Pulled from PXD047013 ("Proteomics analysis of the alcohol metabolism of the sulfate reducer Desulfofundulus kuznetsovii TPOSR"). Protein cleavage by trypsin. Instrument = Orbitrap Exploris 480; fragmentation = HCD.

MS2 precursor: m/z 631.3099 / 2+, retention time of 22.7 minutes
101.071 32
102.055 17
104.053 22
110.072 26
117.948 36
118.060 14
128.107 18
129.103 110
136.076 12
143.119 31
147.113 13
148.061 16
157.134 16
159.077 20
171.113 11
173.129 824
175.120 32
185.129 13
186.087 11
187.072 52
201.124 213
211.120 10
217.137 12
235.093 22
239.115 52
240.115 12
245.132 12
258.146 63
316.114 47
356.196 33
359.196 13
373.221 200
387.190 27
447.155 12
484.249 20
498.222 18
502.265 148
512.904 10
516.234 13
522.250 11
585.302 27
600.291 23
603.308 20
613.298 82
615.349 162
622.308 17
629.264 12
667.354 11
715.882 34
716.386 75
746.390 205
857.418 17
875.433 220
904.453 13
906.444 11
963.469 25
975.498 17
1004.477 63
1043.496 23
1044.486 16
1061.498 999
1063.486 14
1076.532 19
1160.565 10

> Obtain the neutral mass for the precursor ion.
In daltons, 1260.605, from (m/z − 1.00728) × 2.

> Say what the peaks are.
1061.498  y9
173.129  a2
875.433  y7
201.124  b2
746.390  y6
373.221  y3
615.349  y5
502.265  y4
1004.477  y8
258.146  b3
187.072  internal GE
316.114  internal GEE
356.196  y3-NH3
175.120  y1
387.190  b4
1043.496  y9-H2O
104.053  M immonium
159.077  internal GE-CO
484.249  y4-H2O
498.222  b5-H2O
102.055  E immonium
857.418  y7-H2O
622.308  precursor-H2O^2
359.196  a4
516.234  b5
217.137  internal ML-CO
629.264  b6-H2O
245.132  internal ML
447.155  internal GEEM
522.250  y9-H2O^2
1160.565  y10

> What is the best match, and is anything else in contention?
TVGEEMLEPTR, 99%

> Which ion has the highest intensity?
m/z 1061.498 is due to y9, that is, the last 9 residues (GEEMLEPTR), charge 1+.

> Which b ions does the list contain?
b2, b3, b4 and b5.